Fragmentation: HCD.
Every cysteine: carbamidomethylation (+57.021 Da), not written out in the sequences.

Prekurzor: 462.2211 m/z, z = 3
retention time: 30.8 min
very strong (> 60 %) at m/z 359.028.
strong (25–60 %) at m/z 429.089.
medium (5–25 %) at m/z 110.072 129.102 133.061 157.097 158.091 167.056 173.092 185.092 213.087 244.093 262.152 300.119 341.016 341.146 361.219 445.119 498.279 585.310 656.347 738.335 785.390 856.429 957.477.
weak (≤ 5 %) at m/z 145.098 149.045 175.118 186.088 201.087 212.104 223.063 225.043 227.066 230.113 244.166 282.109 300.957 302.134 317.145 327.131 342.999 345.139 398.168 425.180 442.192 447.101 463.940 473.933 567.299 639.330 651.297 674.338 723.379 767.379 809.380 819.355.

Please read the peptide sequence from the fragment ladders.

Precursor m/z = 462.2211, charge = 3+, neutral mass = 1383.641 Da.

y ions: C-terminus first, starting mass water plus a proton (19.018):
y1 175.118: +156.100 = R
y2 262.152: +87.034 = S
y3 361.219: +99.067 = V
y4 498.279: +137.060 = H
y5 585.310: +87.031 = S
y6 656.347: +71.037 = A
y7 785.390: +129.043 = E
y8 856.429: +71.039 = A
y9 957.477: +101.048 = T
Last y ion to MH+: 427.17 = residues not identified by this step

b ladder (N-terminus first), start = proton (1.007):
b2 185.092: +184.085 = possibly P + S (order not shown)
b3 300.119: +115.027 = D

Given the precursor mass, the b ion at 300.119 and the y ion at 957.477 break bonds that are 128.06 apart: Q

Sequence with mass gaps: [184.085 Da]DQTAEASHVSR.

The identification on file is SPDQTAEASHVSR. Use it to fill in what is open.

Gap 184.085 -> SP (184.085)
The whole peptide comes to 1383.638 Da, against 1383.641 measured.

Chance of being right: 0.99
Assigned peaks: a2 (157.097) | y6 (656.347) | y3 (361.219) | y5 (585.310) | y7 (785.390) | y4 (498.279) | b2 (185.092) | y8 (856.429) | y2 (262.152) | y9 (957.477) | imm H (110.072) | b3 (300.119) | y1-NH3 (158.091) | internal-PDQ (341.146) | y1 (175.118) | b3-H2O (282.109) | internal-DQT-H2O (327.131) | internal-DQT (345.139) | internal-TAE (302.134) | y7-H2O (767.379) | y5-H2O (567.299) | internal-PDQT (442.192) | internal-EASH (425.180)